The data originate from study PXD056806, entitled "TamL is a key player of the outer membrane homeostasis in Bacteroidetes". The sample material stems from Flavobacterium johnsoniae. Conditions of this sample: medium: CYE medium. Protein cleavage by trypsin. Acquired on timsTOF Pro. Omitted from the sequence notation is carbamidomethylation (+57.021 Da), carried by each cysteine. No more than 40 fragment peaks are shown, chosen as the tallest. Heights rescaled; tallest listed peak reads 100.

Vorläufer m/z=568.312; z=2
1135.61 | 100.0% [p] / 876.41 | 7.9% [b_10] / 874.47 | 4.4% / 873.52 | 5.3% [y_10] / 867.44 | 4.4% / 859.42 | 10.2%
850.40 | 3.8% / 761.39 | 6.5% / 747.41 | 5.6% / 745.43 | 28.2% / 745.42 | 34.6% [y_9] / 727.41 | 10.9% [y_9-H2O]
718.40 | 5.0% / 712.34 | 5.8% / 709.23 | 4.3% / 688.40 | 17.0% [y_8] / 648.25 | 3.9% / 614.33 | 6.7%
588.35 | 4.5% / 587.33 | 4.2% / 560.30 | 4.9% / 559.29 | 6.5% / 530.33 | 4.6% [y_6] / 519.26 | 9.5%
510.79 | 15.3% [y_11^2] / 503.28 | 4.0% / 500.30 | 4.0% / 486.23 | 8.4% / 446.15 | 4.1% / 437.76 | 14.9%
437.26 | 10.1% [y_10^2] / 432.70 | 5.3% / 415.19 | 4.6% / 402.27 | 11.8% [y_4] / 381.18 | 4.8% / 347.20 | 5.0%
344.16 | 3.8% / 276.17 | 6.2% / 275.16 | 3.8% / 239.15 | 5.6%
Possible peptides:
* DFKGGTGAAAIK | 99%
Modified residues: none
Bonds covered: 7 of 11
Measured neutral mass: 1134.609 Da